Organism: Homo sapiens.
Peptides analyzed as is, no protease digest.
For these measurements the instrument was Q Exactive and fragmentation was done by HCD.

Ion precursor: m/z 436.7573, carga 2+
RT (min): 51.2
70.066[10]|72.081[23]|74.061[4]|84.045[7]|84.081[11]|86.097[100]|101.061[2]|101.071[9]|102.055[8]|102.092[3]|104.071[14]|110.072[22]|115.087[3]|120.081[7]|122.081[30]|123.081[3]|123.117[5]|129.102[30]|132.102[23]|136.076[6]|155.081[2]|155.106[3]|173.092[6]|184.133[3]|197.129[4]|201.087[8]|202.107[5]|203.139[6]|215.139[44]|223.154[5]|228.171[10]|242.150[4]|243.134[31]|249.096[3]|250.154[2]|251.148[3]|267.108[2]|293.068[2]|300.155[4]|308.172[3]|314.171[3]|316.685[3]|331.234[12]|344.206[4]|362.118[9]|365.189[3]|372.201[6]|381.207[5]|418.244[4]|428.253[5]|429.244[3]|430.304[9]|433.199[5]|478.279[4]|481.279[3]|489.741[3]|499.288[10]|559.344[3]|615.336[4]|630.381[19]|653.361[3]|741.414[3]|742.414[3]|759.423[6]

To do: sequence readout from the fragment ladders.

The precursor at m/z 436.7573, charge 2+, has a neutral mass of 871.500 Da.

The y series goes from the C-terminus, and its starting value is water plus a proton (19.018):
y1 132.102: +113.084 = L/I
y2 203.139: +71.037 = A
y3 331.234: +128.095 = K
y4 430.304: +99.070 = V
y5 559.344: +129.040 = E
y6 630.381: +71.037 = A
y7 759.423: +129.042 = E
Step from the last y ion to MH+: 113.08 = L/I

b ladder, starting at 1.007 for a proton, read from the N-terminus:
b2 243.134: +242.127 = a gap that could be E + L/I, or K + N
b3 314.171: +71.037 = A
b ion 741.414: +427.243 = a gap, not read here
How far from the last b ion to MH+ minus water? 113.08 = L/I

Calculated mass 871.501 Da; matched peptide LEAEVKAL. Telling L from I takes more than these masses.

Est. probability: 99%
Ions assigned: V immonium (72.081) | E-H2O immonium (84.045) | K-NH3 immonium (84.081) | L/I immonium (86.097) | E immonium (102.055) | y1 (132.102) | int EA-CO (173.092) | int EA (201.087) | y2 (203.139) | a2 (215.139) | int VK (228.171) | b2 (243.134) | int AEV (300.155) | b3 (314.171) | y3 (331.234) | int AEVK (428.253) | y4 (430.304) | y5 (559.344) | y6 (630.381) | b7 (741.414) | y7 (759.423)